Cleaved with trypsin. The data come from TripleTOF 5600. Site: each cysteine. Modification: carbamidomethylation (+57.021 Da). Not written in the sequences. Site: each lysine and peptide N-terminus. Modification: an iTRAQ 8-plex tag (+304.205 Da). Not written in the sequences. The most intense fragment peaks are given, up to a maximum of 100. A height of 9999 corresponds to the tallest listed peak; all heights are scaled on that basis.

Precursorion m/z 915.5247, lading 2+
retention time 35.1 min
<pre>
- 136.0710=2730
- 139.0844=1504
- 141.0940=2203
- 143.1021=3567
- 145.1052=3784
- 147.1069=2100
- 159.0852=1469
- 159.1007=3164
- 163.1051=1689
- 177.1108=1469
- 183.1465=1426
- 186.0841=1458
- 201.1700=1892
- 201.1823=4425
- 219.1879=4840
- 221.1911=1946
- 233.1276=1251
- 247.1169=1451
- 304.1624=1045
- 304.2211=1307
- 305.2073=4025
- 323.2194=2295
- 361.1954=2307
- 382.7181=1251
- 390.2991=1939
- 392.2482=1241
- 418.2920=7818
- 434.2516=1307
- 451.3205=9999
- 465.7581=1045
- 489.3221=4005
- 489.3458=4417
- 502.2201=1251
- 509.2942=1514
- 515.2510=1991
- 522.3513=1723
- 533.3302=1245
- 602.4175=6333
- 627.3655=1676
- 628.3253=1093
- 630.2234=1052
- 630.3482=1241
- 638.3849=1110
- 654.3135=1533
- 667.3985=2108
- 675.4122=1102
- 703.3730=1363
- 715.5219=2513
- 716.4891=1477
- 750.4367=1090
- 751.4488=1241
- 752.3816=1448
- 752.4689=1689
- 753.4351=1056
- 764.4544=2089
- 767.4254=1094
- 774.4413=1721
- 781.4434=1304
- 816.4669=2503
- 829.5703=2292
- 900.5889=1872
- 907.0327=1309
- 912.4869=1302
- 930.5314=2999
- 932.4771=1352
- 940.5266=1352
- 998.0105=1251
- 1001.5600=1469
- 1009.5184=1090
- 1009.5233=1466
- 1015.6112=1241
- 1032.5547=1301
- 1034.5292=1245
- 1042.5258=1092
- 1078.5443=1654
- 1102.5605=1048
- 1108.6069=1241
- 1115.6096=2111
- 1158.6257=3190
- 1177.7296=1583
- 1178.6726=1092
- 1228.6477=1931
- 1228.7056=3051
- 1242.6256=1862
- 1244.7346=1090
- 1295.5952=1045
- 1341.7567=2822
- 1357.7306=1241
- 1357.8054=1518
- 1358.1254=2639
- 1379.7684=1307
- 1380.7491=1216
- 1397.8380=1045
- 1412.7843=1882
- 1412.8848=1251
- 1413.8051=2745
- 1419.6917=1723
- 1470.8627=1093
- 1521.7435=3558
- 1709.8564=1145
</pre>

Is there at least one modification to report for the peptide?
No, nothing to report.

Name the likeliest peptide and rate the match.
IAILNANYMAK - very strong

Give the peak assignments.
ion	m/z
y1	451.3205
y2	522.3513
y4	816.4669
y5^2+	465.7581
y8	1228.6477
y9	1341.7567
y10	1412.7843
b1	418.2920
b3	602.4175
b6	900.5889
b10	1379.7684
a1	390.2991
prec-17^2+	907.0327

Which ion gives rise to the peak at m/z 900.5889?
mz=900.5889; ion=b6; description=the first 6 residues (IAILNA), charge 1+

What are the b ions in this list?
b1, b3, b6 and b10.